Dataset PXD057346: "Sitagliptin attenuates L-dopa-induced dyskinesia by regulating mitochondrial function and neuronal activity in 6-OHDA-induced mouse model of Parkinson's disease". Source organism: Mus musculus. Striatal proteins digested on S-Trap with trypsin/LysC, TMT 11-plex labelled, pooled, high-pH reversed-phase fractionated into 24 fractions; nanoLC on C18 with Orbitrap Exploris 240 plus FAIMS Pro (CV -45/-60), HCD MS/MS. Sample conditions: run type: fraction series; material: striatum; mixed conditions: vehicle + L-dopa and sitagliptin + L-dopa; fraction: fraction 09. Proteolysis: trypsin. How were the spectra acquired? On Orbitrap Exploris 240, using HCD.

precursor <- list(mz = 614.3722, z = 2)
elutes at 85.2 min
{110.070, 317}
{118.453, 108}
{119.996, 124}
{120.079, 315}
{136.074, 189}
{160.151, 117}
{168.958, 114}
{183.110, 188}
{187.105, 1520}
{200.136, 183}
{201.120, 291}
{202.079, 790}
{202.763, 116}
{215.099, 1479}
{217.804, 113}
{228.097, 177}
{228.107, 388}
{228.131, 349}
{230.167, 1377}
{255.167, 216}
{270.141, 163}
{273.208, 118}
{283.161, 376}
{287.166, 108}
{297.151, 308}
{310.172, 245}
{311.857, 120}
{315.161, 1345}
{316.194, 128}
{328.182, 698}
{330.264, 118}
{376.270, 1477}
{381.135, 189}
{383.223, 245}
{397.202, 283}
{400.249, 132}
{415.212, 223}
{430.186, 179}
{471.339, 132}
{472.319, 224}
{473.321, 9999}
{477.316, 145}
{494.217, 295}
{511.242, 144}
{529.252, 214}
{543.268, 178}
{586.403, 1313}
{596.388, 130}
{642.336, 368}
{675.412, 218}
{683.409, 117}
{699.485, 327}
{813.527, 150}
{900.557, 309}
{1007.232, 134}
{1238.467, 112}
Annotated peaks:
376.270  y1 +K[TMT6plex]
473.321  y2 +P
586.403  y3 +I
699.485  y4 +L
813.527  y5 +N
900.557  y6 +S
215.099  b2 +DV
328.182  b3 +L
415.212  b4 +S
529.252  b5 +N
642.336  b6 +L
310.172  b3-H2O
397.202  b4-H2O
511.242  b5-H2O
187.105  a2
183.110  internal LS-H2O
200.136  internal NL-CO
201.120  internal LS
202.079  internal SN
228.131  internal NL
297.151  internal LSN-H2O
315.161  internal LSN
230.167  intact tag
Candidate: DVLSNLIPK[TMT6plex]
Chance of being right: 0.99
Modified residues: a TMT 6/10/11-plex tag on K9
Formula: C53[13C]4H99N12[15N]O16
Precursor mass error: -11.3 ppm
Backbone bonds with an ion: 7 of 8
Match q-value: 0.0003